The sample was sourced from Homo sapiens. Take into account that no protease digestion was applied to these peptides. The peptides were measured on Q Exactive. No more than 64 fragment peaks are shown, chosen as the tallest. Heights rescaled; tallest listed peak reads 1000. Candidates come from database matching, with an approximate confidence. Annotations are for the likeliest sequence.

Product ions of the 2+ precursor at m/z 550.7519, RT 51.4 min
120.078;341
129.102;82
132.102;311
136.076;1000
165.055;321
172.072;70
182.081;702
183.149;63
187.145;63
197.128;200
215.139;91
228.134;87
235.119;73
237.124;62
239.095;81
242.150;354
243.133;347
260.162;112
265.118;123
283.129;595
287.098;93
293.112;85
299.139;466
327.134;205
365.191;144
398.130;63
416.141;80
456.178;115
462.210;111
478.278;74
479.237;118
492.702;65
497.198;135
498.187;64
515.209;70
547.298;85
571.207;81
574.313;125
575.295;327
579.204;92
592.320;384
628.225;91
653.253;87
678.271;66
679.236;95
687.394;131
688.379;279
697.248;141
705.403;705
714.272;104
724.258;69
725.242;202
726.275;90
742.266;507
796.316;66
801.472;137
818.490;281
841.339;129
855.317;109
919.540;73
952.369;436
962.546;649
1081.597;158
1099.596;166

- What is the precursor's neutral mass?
  Computed: 1099.489 Da. Method: (m/z − 1.00728) × 2.

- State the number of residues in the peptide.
  9 residues.

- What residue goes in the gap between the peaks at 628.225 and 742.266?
  The distance between the peaks is 114.041, which fits the residue mass of asparagine (N), 114.043.

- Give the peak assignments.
  132.102: y1+ +L
260.162: y2+ +Q
327.134: b2+ +YY
456.178: b3+ +E
571.207: b4+ +D
628.225: b5+ +G
742.266: b6+ +N
841.339: b7+ +V
242.150: y2-H2O+
243.133: y2-NH3+
724.258: b6-H2O+
725.242: b6-NH3+
952.369: b8-NH3+
299.139: a2+
714.272: a6+
287.098: internal DGN
416.141: internal EDGN
136.076: immonium Y

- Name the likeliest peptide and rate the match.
  1. YYEDGNVQL	0.99
Looks chimeric with: QVHNLLLTY, 2+, precursor 550.81. Ions: y1+ 182.081, b2+ 228.134, y2+ 283.129, b3+ 365.191, b4+ 479.237, b5+ 592.320, b6+ 705.403, b7+ 818.490, b8+ 919.540